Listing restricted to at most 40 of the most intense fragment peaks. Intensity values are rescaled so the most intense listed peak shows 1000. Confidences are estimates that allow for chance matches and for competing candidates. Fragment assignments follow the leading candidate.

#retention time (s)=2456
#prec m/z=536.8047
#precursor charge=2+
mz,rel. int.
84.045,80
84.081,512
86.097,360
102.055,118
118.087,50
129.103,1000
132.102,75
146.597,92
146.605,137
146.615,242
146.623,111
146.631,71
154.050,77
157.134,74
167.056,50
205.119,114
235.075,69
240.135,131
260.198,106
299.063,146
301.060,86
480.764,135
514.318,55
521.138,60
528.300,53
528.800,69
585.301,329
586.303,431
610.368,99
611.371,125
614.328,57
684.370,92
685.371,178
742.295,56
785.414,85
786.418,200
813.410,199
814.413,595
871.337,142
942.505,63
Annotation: 132.102 is y1, 260.198 is y2, 585.301 is b5, 684.370 is b6, 813.410 is b7, 157.134 is a2, 785.414 is a7, 84.045 is immonium E-H2O, 84.081 is immonium K-NH3, 86.097 is immonium L/I, 102.055 is immonium E
Putative peptide: ALREDVEKL
Certainty: 98%
Modifications: none | Formula: C46H81N13O16 | Calculated mass: 1071.5924 Da | Mass error: +2.3 ppm | Matched intensity: 30% | Backbone bonds with an ion: 4 of 8 | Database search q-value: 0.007 | Organism: Homo sapiens | Precursor neutral mass: 1071.595 Da | Order not fixed by the main ion series: A1-D5

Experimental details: Sampled organism(s): Homo sapiens. Experimental condition: run type: fraction series; strain: SK-N-MC expressing HLA-A*02:01; material: cells; health: Ewing sarcoma; treatment: interferon gamma; dose: 100 IU/mL; time: 24 h; extract: HLA class I peptides (bb7.2 immunoprecipitation); fraction: 6. Peptides analyzed as is, no protease digest. Data were collected with HCD fragmentation on Orbitrap Fusion.